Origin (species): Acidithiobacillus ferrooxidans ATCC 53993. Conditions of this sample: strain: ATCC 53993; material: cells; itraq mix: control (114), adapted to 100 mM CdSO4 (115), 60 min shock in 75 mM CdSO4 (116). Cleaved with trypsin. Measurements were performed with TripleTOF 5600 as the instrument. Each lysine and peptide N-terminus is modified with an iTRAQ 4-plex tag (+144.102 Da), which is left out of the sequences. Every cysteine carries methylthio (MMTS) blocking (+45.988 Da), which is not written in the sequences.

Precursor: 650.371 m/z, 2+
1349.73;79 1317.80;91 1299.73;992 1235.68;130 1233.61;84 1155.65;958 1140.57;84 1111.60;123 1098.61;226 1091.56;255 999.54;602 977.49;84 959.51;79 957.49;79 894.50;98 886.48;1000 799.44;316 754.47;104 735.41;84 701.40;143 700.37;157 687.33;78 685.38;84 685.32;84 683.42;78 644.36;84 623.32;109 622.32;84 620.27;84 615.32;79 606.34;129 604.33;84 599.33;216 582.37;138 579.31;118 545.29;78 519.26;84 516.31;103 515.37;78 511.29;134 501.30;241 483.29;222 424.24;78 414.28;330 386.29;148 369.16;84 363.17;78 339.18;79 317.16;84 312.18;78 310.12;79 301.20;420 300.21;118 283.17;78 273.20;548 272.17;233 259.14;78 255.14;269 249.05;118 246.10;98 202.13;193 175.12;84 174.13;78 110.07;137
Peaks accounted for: 272.17 is y(2)+ +PR; 599.33 is y(6)+; 700.37 is y(7)+ +T; 799.44 is y(8)+ +V; 886.48 is y(9)+ +S; 999.54 is y(10)+ +I; 1098.61 is y(11)+ +V; 202.13 is b(1)+ +G; 301.20 is b(2)+ +V; 414.28 is b(3)+ +I; 255.14 is y(2)-NH3+; 582.37 is b(5)-H2O+; 683.42 is b(6)-H2O+; 174.13 is a(1)+; 273.20 is a(2)+; 386.29 is a(3)+
Match: GVISVTANAAPR
Confidence: near certain
Other possibilities: -
Monoisotopic mass: 1298.7428 Da; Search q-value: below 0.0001; Protein's organism: Acidithiobacillus ferrooxidans; Neutral mass: 1298.727 Da; Order not fixed by the main ion series: A7-A10, P11-R12